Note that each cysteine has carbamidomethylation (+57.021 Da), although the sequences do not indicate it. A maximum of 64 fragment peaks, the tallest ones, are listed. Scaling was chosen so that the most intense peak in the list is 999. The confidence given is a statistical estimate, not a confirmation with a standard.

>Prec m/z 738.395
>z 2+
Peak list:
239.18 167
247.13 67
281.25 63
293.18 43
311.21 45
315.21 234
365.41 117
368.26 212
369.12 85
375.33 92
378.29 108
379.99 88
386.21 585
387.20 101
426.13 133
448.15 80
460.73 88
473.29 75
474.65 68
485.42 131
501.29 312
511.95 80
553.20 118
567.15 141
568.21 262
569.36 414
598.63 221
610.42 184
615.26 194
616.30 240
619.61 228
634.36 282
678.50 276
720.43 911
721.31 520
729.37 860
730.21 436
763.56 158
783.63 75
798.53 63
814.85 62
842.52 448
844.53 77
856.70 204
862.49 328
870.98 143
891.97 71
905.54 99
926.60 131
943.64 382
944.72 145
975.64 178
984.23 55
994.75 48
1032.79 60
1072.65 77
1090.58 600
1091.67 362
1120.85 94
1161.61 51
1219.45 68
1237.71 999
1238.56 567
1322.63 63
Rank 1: (+26.02)-IVM(+15.99)FTIDIGEAPK [70%]
Neutral mass: 1474.775 Da
Identified fragments:
1237.71,y11
1090.58,y10
386.21,b3
1238.56,y11 M+1
842.52,y8
943.64,y9
1091.67,y10 M+1
862.49,b7
501.29,y5
634.36,b5
616.30,b5-H2O
315.21,y3
619.61,y11++
368.26,b3-H2O
610.42,y11-H2O++
975.64,b8
239.18,b2
944.72,y9 M+1
926.60,y9-NH3
365.41,y7++
387.20,b3 M+1
844.53,b7-H2O
1072.65,y10-H2O
1161.61,b10

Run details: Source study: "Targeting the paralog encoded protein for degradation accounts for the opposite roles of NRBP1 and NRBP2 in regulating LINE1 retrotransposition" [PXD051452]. The sample originates from Homo sapiens. Sample details: strain: MCF-7; material: cells; extract: immunoprecipitate, in-gel trypsin digest. The sample was digested using trypsin. Expect fragment mass errors of up to 0.5 m/z.